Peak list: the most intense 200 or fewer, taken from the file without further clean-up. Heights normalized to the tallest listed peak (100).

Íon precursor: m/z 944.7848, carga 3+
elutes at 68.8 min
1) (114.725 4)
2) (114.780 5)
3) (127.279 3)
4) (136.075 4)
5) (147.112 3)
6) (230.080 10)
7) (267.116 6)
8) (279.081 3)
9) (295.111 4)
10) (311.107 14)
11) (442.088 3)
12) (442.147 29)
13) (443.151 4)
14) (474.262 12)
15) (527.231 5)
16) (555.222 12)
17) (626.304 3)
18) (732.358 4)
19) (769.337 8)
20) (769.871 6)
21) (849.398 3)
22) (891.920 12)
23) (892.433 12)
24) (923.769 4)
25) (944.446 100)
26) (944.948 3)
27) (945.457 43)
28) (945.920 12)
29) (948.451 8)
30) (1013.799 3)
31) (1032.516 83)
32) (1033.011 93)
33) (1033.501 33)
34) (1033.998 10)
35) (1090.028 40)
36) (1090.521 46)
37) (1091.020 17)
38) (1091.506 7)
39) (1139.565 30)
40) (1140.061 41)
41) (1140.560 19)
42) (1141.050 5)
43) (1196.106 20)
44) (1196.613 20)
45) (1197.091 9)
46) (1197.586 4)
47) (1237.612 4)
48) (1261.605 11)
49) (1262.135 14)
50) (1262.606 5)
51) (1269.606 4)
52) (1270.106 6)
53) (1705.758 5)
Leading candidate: YM(ox)MIVDPAISSAGPAGSYRPYDEGLR [60%]; alternatively YMM(ox)IVDPAISSAGPAGSYRPYDEGLR [25%]
The peaks do not settle the modification site.
Source protein: Lysosomal alpha-glucosidase (Gaa, P70699)
Annotated peaks (best match):
- y_20++ 13C, 1033.011
- y_20++, 1032.516
- y_21++ 13C, 1090.521
- y_22++ 13C, 1140.061
- y_21++, 1090.028
- y_22++, 1139.565
- b_3, 442.147
- y_23++ 13C, 1196.613
- y_23++, 1196.106
- y_22++ 13C2, 1140.560
- y_21++ 13C2, 1091.020
- b_2, 311.107
- y_17++, 891.920
- b_4, 555.222
- y_4, 474.262
- y_24++, 1261.605
- b_6, 769.337
- y_18++, 948.451
- imm. Y, 136.075
- y_13-NH3++, 732.358
- y_10-H2O, 1237.612
- b_3 13C, 443.151
- y_7, 849.398
- int M(ox)M, 279.081

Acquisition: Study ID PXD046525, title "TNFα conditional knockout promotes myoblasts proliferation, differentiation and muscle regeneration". The sample analysed here came from Mus musculus. The sample: material: primary myoblasts; genotype: floxed control (Tnf flox); time: 2 days differentiation; extract: cytoplasmic protein fraction. The digesting enzyme was trypsin. Setup: Orbitrap Exploris 480, HCD.